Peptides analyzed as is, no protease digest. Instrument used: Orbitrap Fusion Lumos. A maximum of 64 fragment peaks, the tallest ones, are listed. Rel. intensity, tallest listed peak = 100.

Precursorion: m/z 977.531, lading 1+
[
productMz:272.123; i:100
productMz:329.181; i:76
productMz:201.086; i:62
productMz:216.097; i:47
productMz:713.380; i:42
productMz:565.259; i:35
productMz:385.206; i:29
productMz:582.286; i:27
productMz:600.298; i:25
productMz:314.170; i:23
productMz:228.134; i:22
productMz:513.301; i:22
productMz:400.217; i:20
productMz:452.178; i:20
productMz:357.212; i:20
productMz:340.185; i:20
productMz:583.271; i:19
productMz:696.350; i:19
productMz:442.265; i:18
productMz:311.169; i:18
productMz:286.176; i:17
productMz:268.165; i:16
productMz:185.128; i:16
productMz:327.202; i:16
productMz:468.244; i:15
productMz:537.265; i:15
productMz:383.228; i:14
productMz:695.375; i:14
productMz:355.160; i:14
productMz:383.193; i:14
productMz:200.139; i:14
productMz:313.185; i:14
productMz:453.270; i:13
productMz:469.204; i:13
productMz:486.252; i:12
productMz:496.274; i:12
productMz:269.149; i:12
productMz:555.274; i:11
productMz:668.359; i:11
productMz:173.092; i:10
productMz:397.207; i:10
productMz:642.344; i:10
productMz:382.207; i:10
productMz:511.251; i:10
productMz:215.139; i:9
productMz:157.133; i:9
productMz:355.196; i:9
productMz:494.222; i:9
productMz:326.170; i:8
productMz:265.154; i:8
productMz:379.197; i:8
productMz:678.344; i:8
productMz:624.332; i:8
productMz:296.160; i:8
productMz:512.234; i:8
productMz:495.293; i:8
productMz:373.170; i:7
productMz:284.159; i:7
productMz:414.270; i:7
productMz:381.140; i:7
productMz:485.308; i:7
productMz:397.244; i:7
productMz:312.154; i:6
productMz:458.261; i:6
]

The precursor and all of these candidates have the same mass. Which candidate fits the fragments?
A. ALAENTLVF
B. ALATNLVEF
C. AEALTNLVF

C, that is, AEALTNLVF. The matched b and y ions number 5 for A, 2 for B and 7 for C.

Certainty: almost certain
Peak labels: 173.092 a(2); 201.086 b(2); 265.154 y(2); 268.165 internal ALT-H2O; 272.123 b(3); 286.176 internal ALT; 296.160 internal EAL-H2O; 311.169 internal LTN-H2O; 314.170 internal EAL; 327.202 internal NLV; 329.181 internal LTN; 357.212 a(4); 385.206 b(4); 400.217 internal ALTN; 442.265 internal LTNL; 458.261 a(5); 468.244 b(5)-H2O; 486.252 b(5); 582.286 b(6)-H2O; 583.271 b(6)-NH3; 600.298 b(6); 695.375 b(7)-H2O; 696.350 b(7)-NH3; 713.380 b(7)